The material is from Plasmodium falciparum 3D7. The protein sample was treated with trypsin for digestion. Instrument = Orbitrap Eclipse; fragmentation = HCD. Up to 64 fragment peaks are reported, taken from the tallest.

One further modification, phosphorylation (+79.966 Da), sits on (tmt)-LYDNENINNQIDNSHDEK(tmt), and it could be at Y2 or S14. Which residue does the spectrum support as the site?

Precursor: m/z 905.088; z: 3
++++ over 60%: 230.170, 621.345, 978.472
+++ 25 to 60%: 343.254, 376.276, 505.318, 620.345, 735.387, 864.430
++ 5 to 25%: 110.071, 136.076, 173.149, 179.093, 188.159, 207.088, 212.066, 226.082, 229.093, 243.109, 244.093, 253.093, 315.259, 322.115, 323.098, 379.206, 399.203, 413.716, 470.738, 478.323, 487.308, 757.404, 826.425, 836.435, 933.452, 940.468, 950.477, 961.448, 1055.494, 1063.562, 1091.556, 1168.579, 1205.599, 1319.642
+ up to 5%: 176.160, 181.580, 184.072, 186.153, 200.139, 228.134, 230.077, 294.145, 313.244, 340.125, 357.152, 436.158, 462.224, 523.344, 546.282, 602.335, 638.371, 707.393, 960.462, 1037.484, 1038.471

It is on S14, making the peptide (tmt)-LYDNENINNQIDNS(ph)HDEK(tmt). What is seen for b3 at 621.345, b5 at 864.430 and b6 at 978.472 fits S14 and does not fit Y2.

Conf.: 99%
Fragment ions:
376.276 → y1 +K(tmt)
505.318 → y2 +E
620.345 → y3 +D
757.404 → y4 +H
379.206 → y4 2+
343.254 → b1 +(tmt)-L
621.345 → b3 +YD
735.387 → b4 +N
864.430 → b5 +E
978.472 → b6 +N
1091.556 → b7 +I
1205.599 → b8 +N
1319.642 → b9 +N
487.308 → y2-H2O
602.335 → y3-H2O
826.425 → y5-H3PO4
413.716 → y5-H3PO4 2+
940.468 → y6-H3PO4
470.738 → y6-H3PO4 2+
1055.494 → y7-H3PO4
1168.579 → y8-H3PO4
960.462 → b6-H2O
961.448 → b6-NH3
315.259 → a1
478.323 → a2
707.393 → a4
836.435 → a5
950.477 → a6
1063.562 → a7
200.139 → internal-NI-CO
226.082 → internal-NE-H2O
228.134 → internal-NI
229.093 → internal-NN
230.077 → internal-DN
243.109 → internal-NQ
244.093 → internal-NE
253.093 → internal-HD
357.152 → internal-NNQ
110.071 → immonium H
136.076 → immonium Y
230.170 → intact tag